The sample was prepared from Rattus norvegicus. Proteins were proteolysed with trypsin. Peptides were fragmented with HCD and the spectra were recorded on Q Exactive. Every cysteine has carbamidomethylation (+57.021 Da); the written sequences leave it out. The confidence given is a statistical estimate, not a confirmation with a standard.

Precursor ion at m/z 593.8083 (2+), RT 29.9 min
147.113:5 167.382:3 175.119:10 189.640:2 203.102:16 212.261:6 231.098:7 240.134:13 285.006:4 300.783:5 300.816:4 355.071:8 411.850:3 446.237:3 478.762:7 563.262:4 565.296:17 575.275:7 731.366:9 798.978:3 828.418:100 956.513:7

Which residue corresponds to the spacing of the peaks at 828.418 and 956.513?
Difference 128.095, in line with lysine (K) (residue mass 128.095).

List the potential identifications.
TEKPGVEEAAR - very strong

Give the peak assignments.
- 175.12: y1
- 203.10: a2
- 231.10: b2
- 446.24: y4
- 478.76: y9 2+
- 575.28: y5
- 731.37: y7
- 828.42: y8
- 956.51: y9

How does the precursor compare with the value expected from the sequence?
The computed m/z is 593.8068; the error is therefore +2.6 ppm.

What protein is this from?
NADPH:adrenodoxin oxidoreductase, mitochondrial (Fdxr, P56522), residues 288 to 298.

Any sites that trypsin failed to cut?
Zero missed sites.

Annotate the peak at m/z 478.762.
That's y9 2+ at m/z 478.762, in other words the last 9 residues (KPGVEEAAR), charge 2+.